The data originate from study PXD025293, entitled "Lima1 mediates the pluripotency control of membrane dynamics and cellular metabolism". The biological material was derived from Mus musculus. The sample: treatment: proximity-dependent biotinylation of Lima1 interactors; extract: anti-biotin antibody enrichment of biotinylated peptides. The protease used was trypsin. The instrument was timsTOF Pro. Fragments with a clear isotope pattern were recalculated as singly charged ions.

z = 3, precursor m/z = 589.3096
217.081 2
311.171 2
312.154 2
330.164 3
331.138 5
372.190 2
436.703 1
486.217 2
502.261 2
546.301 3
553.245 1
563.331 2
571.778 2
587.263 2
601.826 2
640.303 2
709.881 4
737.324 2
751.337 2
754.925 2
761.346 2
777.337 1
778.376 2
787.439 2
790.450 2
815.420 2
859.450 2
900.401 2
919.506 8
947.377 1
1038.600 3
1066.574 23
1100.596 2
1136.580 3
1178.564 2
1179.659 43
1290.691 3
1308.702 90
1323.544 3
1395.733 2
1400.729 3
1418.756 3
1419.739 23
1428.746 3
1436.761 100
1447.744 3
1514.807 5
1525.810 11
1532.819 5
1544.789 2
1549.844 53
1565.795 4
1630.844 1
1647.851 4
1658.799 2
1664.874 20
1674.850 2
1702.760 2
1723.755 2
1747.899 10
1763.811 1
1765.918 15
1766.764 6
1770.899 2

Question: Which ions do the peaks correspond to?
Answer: 919.506 is y8, 1066.574 is y9 +F, 1179.659 is y10 +L, 1308.702 is y11 +E, 1436.761 is y12 +Q, 1549.844 is y13 +L, 1664.874 is y14 +D, 217.081 is b2 +TD, 330.164 is b3 +L, 587.263 is b5 +QE, 502.261 is b8^2 +LFR, 1290.691 is y11-H2O, 1418.756 is y12-H2O, 1419.739 is y12-NH3, 709.881 is y12-H2O^2, 1532.819 is y13-NH3, 1647.851 is y14-NH3, 312.154 is b3-H2O, 1765.918 is precursor, 486.217 is int(DLQE), 546.301 is int(ELFR)

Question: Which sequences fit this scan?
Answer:
- TDLQELFRPFGSISR - 0.99

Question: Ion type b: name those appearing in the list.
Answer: b2, b3, b5 and b8.